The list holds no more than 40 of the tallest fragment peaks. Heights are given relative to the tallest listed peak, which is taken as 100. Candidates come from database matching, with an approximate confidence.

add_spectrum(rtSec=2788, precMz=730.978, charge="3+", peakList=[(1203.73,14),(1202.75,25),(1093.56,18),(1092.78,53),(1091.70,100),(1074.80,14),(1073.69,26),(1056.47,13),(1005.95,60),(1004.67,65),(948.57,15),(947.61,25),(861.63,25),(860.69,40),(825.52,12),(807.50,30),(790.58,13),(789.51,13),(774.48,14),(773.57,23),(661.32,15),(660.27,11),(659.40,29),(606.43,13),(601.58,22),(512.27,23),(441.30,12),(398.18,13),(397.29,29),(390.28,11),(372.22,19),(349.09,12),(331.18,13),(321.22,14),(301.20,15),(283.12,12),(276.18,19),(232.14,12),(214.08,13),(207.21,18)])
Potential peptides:
  SGSSASFGGSFQSGSSNFDSYK, high, 99%
Chemical formula: C93H131N25O37
Explained intensity: 68%
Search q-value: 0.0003
Neutral mass: 2189.912 Da
Residues whose order the peaks leave open: S1-S3, S4-A5, S6-S10, F11-Q12, S20-K22
Ion assignments: 232.14 b3+ | 301.20 b4-H2O+ | 372.22 b5-H2O+ | 390.28 b5+ | 397.29 y3+ | 512.27 y4+ | 601.58 y11-H2O++ | 606.43 b7-H2O+ | 659.40 y5+ | 660.27 y5+ M+1 | 773.57 y6+ | 774.48 y6+ M+1 | 807.50 b10-H2O+ | 825.52 b10+ | 860.69 y7+ | 861.63 y7+ M+1 | 947.61 y8+ | 948.57 y8+ M+1 | 1004.67 y9+ | 1073.69 y10-H2O+ | 1074.80 y10-H2O+ M+1 | 1091.70 y10+ | 1092.78 y10+ M+1

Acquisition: The origin of the sample is Arabidopsis thaliana. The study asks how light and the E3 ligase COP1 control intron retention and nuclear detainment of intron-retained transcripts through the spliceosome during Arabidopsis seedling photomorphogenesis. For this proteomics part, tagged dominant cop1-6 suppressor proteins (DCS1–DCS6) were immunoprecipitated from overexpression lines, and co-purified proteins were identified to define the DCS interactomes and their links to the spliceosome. enzyme=trypsin. Acquisition: HCD on Orbitrap Fusion. The fragment scans are low resolution (about ±0.5 m/z).